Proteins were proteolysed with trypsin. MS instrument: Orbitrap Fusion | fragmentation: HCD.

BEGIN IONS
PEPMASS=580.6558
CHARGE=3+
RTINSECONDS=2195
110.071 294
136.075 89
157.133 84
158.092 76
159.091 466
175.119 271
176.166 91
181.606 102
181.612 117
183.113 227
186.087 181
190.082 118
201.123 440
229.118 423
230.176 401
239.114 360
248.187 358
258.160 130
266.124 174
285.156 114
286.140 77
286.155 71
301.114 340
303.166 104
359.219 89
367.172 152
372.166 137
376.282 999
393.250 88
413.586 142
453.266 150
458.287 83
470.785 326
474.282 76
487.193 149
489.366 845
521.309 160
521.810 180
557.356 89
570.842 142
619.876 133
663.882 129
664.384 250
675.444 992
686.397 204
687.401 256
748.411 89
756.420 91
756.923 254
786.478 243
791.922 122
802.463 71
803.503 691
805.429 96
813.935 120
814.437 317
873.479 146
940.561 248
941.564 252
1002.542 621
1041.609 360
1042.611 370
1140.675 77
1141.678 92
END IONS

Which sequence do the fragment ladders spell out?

Precursor m/z 580.6558, charge 3+, neutral mass 1738.946 Da.

With water plus a proton (19.018) as the starting point, the y ladder from the C-terminus reads:
y1 376.282: +357.264 = K(+229.16)
y2 489.366: +113.084 = L/I
y3 675.444: +186.078 = W
y4 803.503: +128.059 = Q
y5 940.561: +137.058 = H
y6 1041.609: +101.048 = T
y7 1140.675: +99.066 = V
Remaining mass between the last y ion and MH+: 599.28 = a stretch of undetermined residues

b ladder, read from the N-terminal end, beginning with a proton (1.007):
b2 229.118: +228.111 = a gap, perhaps D + L/I, or E + V, or M + P
b3 286.140: +57.022 = G

The complement of y 1140.675 lies 314.15 from b 286.140: a gap, perhaps Q + W

These singly charged ions give only part of the sequence: <gap 228.111>G<gap 314.15>VTHQWLK[TMT6plex]. I and L are not distinguished.

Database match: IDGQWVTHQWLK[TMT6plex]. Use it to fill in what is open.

228.111 Da is ID, whose residues add up to 228.111.
314.15 Da is QW, whose residues add up to 314.138.
Calculated mass 1738.936 Da; observed 1738.946 Da.

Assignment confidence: 99%
Peak identities: {"110.071": "Imm-H", "158.092": "int. GQ-CO", "159.091": "Imm-W", "186.087": "int. GQ", "201.123": "a2", "229.118": "b2", "239.114": "int. TH", "258.160": "int. WV-CO", "266.124": "int. HQ", "286.140": "b3", "286.155": "int. WV", "301.114": "int. DGQ", "367.172": "int. THQ", "372.166": "int. GQW", "376.282": "y1", "470.785": "y5++", "487.193": "int. DGQW", "489.366": "y2", "521.309": "y6++", "521.810": "y6++ M+1", "570.842": "y7++", "663.882": "y8++", "675.444": "y3", "756.420": "y10++", "786.478": "y4-NH3", "803.503": "y4", "805.429": "y11-NH3++", "813.935": "y11++", "940.561": "y5", "941.564": "y5 M+1", "1041.609": "y6", "1042.611": "y6 M+1", "1140.675": "y7", "1141.678": "y7 M+1"}